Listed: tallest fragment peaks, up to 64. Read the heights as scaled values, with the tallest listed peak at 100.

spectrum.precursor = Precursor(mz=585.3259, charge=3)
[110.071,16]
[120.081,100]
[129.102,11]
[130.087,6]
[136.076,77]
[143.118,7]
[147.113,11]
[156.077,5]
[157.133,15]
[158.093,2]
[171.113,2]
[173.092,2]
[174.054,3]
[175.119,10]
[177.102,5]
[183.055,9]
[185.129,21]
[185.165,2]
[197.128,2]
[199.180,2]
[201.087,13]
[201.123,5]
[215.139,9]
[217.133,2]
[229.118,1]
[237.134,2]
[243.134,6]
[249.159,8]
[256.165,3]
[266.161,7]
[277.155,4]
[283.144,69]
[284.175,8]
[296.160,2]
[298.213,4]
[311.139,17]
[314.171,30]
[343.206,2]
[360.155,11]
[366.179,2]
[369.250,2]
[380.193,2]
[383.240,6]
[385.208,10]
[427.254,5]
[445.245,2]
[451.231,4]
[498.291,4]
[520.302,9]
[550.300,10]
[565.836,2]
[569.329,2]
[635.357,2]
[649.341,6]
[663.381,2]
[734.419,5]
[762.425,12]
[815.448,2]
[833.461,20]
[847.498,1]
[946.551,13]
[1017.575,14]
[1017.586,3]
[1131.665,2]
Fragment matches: 110.071 [imm. H], 120.081 [imm. F], 129.102 [y1-H2O], 130.087 [y1-NH3], 136.076 [imm. Y], 147.113 [y1], 157.133 [internal-LA-CO], 173.092 [internal-AE-CO], 185.129 [internal-LA], 201.087 [internal-AE], 215.139 [internal-EL-CO], 237.134 [internal-HV], 243.134 [internal-EL], 249.159 [internal-YL-CO], 256.165 [internal-ALA], 266.161 [y2-H2O], 277.155 [internal-YL], 283.144 [a2], 284.175 [y2], 296.160 [internal-LAE-H2O], 298.213 [internal-LAL], 311.139 [b2], 314.171 [internal-LAE], 366.179 [internal-EHV], 369.250 [internal-LALA], 380.193 [internal-LEH], 383.240 [y3], 385.208 [internal-AELA], 427.254 [internal-LAEL], 451.231 [internal-ALEH], 520.302 [y4], 565.836 [y10++], 649.341 [y5], 762.425 [y6], 815.448 [y7-H2O], 833.461 [y7], 946.551 [y8], 1017.586 [y9]
Top hit: FYLAELALALEHVHK (prob. 99%)
Bonds covered: 11 of 14 | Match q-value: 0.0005 | Measured neutral mass: 1752.956 Da

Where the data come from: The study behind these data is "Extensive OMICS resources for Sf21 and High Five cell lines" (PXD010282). Species in the dataset: Spodoptera frugiperda and Trichoplusia ni. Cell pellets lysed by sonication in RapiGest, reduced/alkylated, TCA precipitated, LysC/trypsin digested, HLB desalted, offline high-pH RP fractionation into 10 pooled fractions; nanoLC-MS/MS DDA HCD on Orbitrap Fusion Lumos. Conditions of this sample: strain: Sf21; material: cells; extract: tryptic peptides, high pH reversed-phase prefractionated; method: MaxQuant Andromeda peak list, HCD FTMS. Protease: trypsin. Processing: isotope clusters collapsed and converted to charge 1; other peaks left as measured.